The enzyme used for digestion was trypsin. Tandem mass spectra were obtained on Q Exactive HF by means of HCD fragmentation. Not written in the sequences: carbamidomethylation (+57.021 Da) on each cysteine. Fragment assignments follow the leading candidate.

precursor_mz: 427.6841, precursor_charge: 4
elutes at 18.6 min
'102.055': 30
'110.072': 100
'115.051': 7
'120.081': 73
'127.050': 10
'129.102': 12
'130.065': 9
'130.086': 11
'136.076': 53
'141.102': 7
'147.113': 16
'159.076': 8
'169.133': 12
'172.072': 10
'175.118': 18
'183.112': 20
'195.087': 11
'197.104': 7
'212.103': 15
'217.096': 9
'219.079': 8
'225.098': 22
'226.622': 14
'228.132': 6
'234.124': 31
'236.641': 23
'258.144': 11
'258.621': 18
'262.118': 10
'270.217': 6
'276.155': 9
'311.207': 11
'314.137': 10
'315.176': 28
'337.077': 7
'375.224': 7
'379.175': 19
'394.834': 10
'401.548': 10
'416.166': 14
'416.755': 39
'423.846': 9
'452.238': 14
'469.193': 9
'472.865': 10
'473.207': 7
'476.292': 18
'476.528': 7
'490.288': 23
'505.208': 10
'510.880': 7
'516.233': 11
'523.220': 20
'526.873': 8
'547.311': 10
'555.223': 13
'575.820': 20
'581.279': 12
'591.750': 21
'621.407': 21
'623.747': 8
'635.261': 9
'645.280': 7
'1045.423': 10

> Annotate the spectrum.
imm(E)	102.055
imm(H)	110.072
imm(F)	120.081
imm(Y)	136.076
y1	175.118
y4-CH4SO(2+)	226.622
b2	228.132
y4(2+)	258.621
y5-H2O(2+)	314.137
y3-CH4SO	315.176
y3	379.175
y10(3+)	416.166
y4-CH4SO	452.238
y7(2+)	469.193
y4	516.233
b9-H2O(2+)	523.220
y9(2+)	555.223
b5-H2O	581.279
y10-CH4SO(2+)	591.750
y10(2+)	623.747
y5	645.280
b9-H2O	1045.423

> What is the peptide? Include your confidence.
LNFSHGDYEEHGM[+15.9949]R (0.99)

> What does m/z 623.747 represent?
The signal at m/z 623.747 is annotated y10(2+): the last 10 residues (HGDYEEHGMR), charge 2+.

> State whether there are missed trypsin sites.
Missed cleavages: none.

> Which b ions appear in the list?
b2.

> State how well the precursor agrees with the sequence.
Calculated m/z 427.6850 implies an error of -2.0 ppm.